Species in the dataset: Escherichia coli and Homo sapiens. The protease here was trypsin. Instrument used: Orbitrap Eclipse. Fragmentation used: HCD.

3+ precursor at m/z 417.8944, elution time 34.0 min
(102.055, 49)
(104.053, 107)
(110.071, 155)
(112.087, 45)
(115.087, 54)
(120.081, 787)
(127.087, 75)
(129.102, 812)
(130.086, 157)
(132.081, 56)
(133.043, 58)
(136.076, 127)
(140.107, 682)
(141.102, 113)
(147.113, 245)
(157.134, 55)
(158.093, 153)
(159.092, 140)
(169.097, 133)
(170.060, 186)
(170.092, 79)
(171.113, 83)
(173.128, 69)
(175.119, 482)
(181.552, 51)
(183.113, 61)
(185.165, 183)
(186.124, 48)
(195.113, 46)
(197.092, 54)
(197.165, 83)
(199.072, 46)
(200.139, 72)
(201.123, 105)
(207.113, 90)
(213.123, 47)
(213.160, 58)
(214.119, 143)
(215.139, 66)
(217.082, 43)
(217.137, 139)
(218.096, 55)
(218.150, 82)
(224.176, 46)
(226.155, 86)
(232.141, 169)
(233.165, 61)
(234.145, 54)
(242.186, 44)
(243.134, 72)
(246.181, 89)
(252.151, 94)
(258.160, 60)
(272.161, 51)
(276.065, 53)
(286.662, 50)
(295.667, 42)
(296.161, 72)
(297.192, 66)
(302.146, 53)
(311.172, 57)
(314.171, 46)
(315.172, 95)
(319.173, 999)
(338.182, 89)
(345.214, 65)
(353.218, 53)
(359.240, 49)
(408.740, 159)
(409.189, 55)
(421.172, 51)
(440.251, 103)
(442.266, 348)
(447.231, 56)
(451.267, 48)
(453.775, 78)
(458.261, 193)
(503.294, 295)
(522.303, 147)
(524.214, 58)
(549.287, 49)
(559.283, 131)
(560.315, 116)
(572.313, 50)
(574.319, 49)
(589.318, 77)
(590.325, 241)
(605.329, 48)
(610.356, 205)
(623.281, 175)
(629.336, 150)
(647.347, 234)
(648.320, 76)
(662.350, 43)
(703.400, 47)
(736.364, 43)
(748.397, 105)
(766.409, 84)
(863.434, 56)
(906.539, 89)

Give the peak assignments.
y1+ (175.119) | y2+ (232.141) | y3+ (319.173) | y4+ (503.294) | y4++ (252.151) | y5+ (590.325) | y5++ (295.667) | y6+ (647.347) | b2+ (242.186) | b4+ (458.261) | b5+ (605.329) | b6+ (662.350) | y1-NH3+ (158.093) | y3-NH3+ (302.146) | y5-H2O+ (572.313) | y5-H2O++ (286.662) | y6-H2O+ (629.336) | y6-H2O++ (315.172) | y8-H2O+ (863.434) | b2-H2O+ (224.176) | b3-H2O+ (353.218) | b4-H2O+ (440.251) | ESFG internal (421.172) | imm(E) (102.055) | imm(R-NH3) (112.087) | imm(F) (120.081)

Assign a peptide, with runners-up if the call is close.
KIESFGSK[+56.0262]SGR
Reliability: probable
Also possible: none found

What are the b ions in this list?
b2, b4, b5 and b6.

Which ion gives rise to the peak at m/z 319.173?
The ion at m/z 319.173 is y3+, corresponding to the last 3 residues (SGR), charge 1+.

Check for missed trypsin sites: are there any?
Uncut after K1; total 1.